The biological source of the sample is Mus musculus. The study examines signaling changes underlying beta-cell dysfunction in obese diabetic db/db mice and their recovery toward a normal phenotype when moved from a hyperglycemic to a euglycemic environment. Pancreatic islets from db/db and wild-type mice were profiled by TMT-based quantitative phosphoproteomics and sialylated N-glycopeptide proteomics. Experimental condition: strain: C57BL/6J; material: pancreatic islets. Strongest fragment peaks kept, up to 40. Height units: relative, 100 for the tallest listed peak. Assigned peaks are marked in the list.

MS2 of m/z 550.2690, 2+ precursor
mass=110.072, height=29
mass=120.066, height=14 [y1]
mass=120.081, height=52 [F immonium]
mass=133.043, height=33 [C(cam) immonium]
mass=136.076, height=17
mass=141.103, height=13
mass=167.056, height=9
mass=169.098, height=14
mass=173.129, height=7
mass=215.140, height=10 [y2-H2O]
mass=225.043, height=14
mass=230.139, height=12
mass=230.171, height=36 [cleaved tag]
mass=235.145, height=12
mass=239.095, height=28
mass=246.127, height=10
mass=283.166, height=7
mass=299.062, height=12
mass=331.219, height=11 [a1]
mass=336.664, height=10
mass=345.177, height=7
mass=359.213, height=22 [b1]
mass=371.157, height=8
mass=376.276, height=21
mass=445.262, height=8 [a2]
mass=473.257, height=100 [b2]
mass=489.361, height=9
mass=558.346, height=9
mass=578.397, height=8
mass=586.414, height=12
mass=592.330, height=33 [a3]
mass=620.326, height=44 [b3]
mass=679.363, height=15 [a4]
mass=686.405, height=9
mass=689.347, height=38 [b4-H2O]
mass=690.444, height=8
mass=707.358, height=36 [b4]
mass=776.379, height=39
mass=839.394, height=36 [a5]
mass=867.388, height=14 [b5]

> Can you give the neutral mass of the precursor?
1098.523 Da = 2 × (m/z − 1.00728).

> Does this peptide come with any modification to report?
Reportable modification: yes; a TMT 6/10/11-plex tag on the N-terminus and carbamidomethylation on C5.

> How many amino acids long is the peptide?
7 residues long.

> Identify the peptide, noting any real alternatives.
1. [TMT6plex]-ENFSC[Carbamidomethyl]LT (99%)

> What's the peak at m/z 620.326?
The annotation at m/z 620.326 is b3, which stands for the first 3 residues (ENF), charge 1+.

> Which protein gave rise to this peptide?
Malate dehydrogenase, cytoplasmic (Mdh1, P14152), residues 150 to 156.